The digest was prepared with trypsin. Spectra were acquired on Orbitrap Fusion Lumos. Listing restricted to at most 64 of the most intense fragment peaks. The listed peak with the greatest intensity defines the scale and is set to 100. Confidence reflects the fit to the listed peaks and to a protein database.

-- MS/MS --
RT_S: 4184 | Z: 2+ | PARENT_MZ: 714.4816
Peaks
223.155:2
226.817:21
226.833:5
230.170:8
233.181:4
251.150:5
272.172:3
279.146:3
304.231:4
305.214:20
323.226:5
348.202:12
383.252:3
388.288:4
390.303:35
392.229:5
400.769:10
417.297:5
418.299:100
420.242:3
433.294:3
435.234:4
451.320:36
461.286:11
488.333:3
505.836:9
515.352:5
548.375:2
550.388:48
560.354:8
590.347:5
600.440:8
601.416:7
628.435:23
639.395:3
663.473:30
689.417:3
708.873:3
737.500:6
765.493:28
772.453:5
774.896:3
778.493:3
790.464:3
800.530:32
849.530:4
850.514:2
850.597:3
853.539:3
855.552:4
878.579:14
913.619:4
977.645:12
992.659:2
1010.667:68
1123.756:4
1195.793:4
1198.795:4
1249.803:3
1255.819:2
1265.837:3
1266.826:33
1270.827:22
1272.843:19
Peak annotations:
m/z 451.320: y_1 +K[+304.2071]
m/z 550.388: y_2 +V
m/z 663.473: y_3 +I
m/z 800.530: y_4 +H
m/z 400.769: y_4^2+
m/z 913.619: y_5 +I
m/z 1010.667: y_6 +P
m/z 505.836: y_6^2+
m/z 418.299: b_1 +[+304.2071]-L
m/z 515.352: b_2 +P
m/z 628.435: b_3 +I
m/z 765.493: b_4 +H
m/z 383.252: b_4^2+
m/z 878.579: b_5 +I
m/z 977.645: b_6 +V
m/z 390.303: a_1
m/z 600.440: a_3
m/z 737.500: a_4
m/z 223.155: IH-CO internal
m/z 251.150: IH internal
m/z 348.202: PIH internal
m/z 461.286: PIHI internal
m/z 560.354: PIHIV internal
m/z 305.214: cleaved tag
ID: [+304.2071]-LPIHIVK[+304.2071]
How sure: very strong, 99%
Not ruled out: none in contention
Calculated mass: 1426.9521 Da | Error: -2.4 ppm | Matched intensity: 70%